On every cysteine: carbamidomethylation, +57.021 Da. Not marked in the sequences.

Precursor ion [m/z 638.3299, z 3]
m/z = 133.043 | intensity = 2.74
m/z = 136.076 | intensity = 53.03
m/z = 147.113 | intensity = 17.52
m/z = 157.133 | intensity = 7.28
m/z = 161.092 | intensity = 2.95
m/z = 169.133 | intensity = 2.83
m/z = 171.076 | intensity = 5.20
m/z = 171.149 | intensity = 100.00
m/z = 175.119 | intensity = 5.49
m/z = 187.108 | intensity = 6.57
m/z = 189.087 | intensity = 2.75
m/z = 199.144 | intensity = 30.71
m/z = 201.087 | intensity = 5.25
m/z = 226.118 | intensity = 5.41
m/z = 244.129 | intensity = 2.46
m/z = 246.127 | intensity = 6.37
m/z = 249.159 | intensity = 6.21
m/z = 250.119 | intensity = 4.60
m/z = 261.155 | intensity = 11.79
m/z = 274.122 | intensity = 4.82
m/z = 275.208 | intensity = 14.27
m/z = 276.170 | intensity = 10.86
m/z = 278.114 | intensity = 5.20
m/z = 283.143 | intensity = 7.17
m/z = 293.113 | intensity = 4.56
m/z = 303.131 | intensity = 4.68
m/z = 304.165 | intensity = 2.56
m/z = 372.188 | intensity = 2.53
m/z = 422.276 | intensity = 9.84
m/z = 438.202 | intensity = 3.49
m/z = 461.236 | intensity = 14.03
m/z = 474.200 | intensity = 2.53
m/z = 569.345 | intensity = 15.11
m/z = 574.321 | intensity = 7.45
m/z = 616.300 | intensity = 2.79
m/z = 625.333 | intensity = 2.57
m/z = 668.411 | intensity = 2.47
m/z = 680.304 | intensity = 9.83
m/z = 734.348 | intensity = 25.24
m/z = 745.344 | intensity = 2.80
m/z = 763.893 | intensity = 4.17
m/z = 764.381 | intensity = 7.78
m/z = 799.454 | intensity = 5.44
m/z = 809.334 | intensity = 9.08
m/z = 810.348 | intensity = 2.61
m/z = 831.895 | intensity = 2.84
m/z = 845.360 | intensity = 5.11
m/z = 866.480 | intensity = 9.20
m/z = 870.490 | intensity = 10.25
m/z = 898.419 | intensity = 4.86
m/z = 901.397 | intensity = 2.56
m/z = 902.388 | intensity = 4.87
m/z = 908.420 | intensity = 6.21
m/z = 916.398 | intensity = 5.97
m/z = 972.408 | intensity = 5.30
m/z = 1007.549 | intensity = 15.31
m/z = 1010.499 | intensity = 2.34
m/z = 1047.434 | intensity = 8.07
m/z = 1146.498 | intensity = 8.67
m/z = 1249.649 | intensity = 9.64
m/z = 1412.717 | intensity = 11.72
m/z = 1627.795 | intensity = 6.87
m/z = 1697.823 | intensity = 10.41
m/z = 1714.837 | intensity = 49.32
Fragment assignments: 147.113 y1 +K, 275.208 y2 +K, 422.276 y3 +F, 569.345 y4 +F, 668.411 y5 +V, 799.454 y6 +M, 870.490 y7 +A, 1007.549 y8 +H, 1249.649 y10 +NQ, 625.333 y10++, 1412.717 y11 +Y, 1627.795 y13 +TN, 1714.837 y14 +S, 199.144 b2 +VV, 1697.823 y14-NH3, 171.149 a2, 161.092 ST-CO internal, 171.076 ST-H2O internal, 187.108 VS internal, 189.087 ST internal, 250.119 NY-CO internal, 276.170 FK internal, 278.114 NY internal, 303.131 STN internal, 136.076 Y immonium
Proposed sequence: VVSTNYNQHAMVFFKK, high
Modified residues: none
Precursor mass error: +0.7 ppm
Share of listed intensity explained: 63%
Bond coverage: 12 of 15
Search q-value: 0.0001
Protein match: Neutrophil gelatinase-associated lipocalin (LCN2, P80188)
Residues: 130-145
Species: Homo sapiens
Neutral mass: 1911.968 Da

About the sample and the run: Taxonomy: Homo sapiens. Proteins were subjected to digestion with trypsin. Note that the instrument was Q Exactive. The peak lists were processed by MaxQuant, which moves fragments of known charge to their 1+ m/z.